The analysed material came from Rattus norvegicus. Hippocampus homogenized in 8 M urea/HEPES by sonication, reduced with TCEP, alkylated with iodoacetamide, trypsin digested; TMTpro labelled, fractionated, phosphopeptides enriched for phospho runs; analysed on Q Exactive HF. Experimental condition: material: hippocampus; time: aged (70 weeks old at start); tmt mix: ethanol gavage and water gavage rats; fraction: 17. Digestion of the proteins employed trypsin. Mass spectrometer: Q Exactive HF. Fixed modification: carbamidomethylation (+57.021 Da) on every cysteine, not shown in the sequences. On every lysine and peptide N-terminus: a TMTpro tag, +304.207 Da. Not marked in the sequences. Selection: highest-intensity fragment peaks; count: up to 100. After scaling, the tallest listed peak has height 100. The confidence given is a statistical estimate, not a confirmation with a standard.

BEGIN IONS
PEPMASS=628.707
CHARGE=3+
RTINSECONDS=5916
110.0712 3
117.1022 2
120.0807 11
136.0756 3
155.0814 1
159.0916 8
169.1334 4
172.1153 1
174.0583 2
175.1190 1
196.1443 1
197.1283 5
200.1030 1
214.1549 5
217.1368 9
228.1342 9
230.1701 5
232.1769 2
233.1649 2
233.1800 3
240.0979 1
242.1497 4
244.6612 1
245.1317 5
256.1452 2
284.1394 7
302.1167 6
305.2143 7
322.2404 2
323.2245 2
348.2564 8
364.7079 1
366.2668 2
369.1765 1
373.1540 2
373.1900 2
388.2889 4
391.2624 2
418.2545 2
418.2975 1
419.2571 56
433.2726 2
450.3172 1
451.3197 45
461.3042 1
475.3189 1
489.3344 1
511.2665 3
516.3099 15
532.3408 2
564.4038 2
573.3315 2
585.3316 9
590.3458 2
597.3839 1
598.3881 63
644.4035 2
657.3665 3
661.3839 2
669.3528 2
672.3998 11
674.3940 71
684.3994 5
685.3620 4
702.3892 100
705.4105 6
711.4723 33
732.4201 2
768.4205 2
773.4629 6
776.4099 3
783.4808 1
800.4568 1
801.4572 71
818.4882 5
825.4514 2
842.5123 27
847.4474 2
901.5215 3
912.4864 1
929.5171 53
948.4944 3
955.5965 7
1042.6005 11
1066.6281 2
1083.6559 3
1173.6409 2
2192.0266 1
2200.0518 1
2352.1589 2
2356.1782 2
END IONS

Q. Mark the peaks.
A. y1 +K 451.3197 | y2 +F 598.3881 | y3 +L 711.4723 | y4 +M 842.5123 | y5 +I 955.5965 | y6 +Q 1083.6559 | b1 +N 419.2571 | b2 +P 516.3099 | b3 +W 702.3892 | b4 +V 801.4572 | b5 +Q 929.5171 | b6 +I 1042.6005 | b7 +M 1173.6409 | y6-NH3 1066.6281 | b3-NH3 685.3620 | b5-NH3 912.4864 | a1 391.2624 | a3 674.3940 | a4 773.4629 | a5 901.5215 | int(QI-CO) 214.1549 | int(IM-CO) 217.1368 | int(VQ) 228.1342 | int(QI) 242.1497 | int(IM) 245.1317 | int(PW-CO) 256.1452 | int(PW) 284.1394 | int(QIM) 373.1900 | int(PWVQ) 511.2665 | immonium F 120.0807 | immonium W 159.0916 | cleaved tag 305.2143

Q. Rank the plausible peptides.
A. NPWVQIMLFK 0.99

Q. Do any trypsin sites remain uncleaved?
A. No missed cleavages.